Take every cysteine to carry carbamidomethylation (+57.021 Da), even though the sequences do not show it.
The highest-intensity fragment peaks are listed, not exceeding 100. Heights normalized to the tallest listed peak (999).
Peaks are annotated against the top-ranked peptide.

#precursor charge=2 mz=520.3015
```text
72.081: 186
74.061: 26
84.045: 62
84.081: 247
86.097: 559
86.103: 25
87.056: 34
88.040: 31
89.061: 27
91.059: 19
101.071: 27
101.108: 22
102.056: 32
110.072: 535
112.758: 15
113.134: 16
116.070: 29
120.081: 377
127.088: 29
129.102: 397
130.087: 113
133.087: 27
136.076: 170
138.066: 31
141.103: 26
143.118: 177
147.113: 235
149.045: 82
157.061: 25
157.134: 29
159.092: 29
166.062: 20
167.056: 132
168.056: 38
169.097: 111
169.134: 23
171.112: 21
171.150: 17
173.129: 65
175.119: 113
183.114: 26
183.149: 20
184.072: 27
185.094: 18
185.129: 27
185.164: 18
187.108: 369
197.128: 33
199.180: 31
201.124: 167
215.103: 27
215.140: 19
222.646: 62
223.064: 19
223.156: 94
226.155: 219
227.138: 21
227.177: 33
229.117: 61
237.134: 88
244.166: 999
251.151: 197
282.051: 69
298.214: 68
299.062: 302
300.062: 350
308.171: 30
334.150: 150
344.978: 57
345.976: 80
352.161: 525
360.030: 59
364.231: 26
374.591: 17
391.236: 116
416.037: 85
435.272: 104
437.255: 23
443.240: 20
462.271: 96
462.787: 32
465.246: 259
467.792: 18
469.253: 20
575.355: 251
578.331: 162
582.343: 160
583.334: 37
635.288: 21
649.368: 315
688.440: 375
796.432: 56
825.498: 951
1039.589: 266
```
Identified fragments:
- 244.166: y(2)
- 825.498: y(7)
- 86.097: immonium L/I
- 110.072: immonium H
- 352.161: b(3)
- 129.102: y(1)-18
- 120.081: immonium F
- 688.440: y(6)
- 187.108: a(2)
- 649.368: b(6)
- 1039.589: precursor
- 465.246: b(4)
- 575.355: y(5)
- 84.081: immonium K-17
- 147.113: y(1)
- 226.155: y(2)-18
- 251.151: int. HL
- 72.081: immonium V
- 578.331: b(5)
- 334.150: b(3)-18
- 391.236: y(3)
- 130.087: y(1)-17
- 435.272: int. HLLA
- 462.271: y(4)
- 223.156: int. HL-28
- 237.134: int. VH
- 298.214: int. LLA
- 796.432: b(7)
- 227.177: int. LL
- 462.787: y(8)^2
- 88.040: a(1)
- 199.180: int. LL-28
- 157.134: int. LA-28
- 215.103: b(2)
- 185.129: int. LA
- 364.231: int. HLL
- 101.108: immonium K
- 227.138: y(2)-17
ID: DVHLLAFPK, 0.99
Mods: none | Formula: C50H78N12O12 | Monoisotopic mass: 1038.5862 Da | Precursor mass error: +2.1 ppm | Cleavages seen: 8 of 8 | Observed mass: 1038.588 Da | Order not fixed by the main ion series: none

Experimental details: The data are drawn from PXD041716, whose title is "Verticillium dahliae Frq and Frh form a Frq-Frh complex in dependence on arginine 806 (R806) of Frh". Source organism: Verticillium dahliae JR2. Cleavage enzyme: trypsin. Recorded on Q Exactive HF. Processing: isotope clusters collapsed and converted to charge 1; other peaks left as measured.